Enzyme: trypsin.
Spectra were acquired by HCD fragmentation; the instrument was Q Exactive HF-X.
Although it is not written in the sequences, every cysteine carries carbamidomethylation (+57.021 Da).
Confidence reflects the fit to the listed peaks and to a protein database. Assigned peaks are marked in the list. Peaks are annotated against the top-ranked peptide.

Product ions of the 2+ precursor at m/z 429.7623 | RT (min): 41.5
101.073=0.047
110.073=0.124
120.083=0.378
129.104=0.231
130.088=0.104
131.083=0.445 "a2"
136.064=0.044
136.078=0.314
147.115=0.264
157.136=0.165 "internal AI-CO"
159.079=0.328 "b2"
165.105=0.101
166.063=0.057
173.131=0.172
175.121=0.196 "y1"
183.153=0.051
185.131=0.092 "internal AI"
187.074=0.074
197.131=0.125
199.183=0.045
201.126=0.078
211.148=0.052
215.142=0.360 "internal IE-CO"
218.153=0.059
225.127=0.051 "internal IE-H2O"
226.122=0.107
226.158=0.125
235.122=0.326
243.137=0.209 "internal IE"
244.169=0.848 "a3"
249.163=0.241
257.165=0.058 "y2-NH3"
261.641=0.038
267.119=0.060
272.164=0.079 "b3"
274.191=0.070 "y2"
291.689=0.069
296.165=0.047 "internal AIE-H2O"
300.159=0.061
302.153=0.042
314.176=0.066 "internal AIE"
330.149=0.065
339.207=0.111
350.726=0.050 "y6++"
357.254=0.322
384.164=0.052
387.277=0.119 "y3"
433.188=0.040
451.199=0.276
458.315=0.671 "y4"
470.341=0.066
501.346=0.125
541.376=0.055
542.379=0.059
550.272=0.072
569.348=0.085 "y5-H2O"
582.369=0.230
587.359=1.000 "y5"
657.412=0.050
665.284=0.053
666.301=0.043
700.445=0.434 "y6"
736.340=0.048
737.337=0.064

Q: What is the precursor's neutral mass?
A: With 1.00728 as the proton mass, (m/z − 1.00728) × 2 = 857.510 Da.

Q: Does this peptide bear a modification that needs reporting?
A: Modifications to report: none.

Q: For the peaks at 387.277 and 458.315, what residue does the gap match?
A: That is a gap of 71.038, so it matches alanine (A) (residue mass 71.037).

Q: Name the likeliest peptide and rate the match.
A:
1. SAIEAIVR	very strong, 99%

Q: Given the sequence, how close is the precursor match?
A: Against the calculated m/z of 429.7558, the error is +15.1 ppm.

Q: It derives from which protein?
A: Ethanolamine utilization protein EutQ (eutQ, A0A1D2KQP0, Brochothrix thermosphacta), residues 7 to 14.

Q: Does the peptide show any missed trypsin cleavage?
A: No.

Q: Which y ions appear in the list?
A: y1, y2, y3, y4, y5 and y6.